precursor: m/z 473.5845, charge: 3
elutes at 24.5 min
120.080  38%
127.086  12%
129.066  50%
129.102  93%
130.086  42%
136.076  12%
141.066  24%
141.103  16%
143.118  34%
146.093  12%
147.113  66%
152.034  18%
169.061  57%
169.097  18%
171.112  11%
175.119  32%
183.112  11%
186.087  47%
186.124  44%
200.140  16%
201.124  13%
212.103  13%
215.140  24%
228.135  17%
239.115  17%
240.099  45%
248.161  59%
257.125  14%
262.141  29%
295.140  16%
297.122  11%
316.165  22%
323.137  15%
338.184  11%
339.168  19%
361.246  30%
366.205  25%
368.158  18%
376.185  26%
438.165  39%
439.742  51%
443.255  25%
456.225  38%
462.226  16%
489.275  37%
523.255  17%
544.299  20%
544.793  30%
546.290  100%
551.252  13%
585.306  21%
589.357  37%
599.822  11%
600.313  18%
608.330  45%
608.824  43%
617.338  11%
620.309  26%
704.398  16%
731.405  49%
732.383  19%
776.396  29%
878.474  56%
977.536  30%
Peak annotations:
147.113 y1
262.141 y2
376.185 y3
489.275 y4
546.290 y5
731.405 y6
366.205 y6++
878.474 y7
439.742 y7++
977.536 y8
617.338 y10++
186.087 b2
129.102 y1-H2O
130.086 y1-NH3
544.299 y9-H2O++
544.793 y9-NH3++
608.330 y10-H2O++
608.824 y10-NH3++
169.061 b2-NH3
297.122 b3-NH3
523.255 b5-H2O
143.118 GL-CO internal
171.112 GL internal
200.140 QV-CO internal
228.135 QV internal
257.125 QQ internal
120.080 immonium F
Shortlist:
- GQQQVFK[+57.0215]GLNDK (prob. 75%)

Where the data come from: Sample from Mus musculus. The study asks how amino acids regulate ammonia removal and shows that SIRT4 removes lysine carbamylation from ornithine transcarbamylase (OTC K307) to inactivate it. These two runs are carbamyl-lysine-enriched peptide analyses of mouse liver, used to screen for carbamylated proteins. The sample: material: liver; extract: carbamyl-lysine peptide immunoenrichment. The protease used was trypsin. MS instrument: Orbitrap Fusion Lumos | fragmentation: HCD.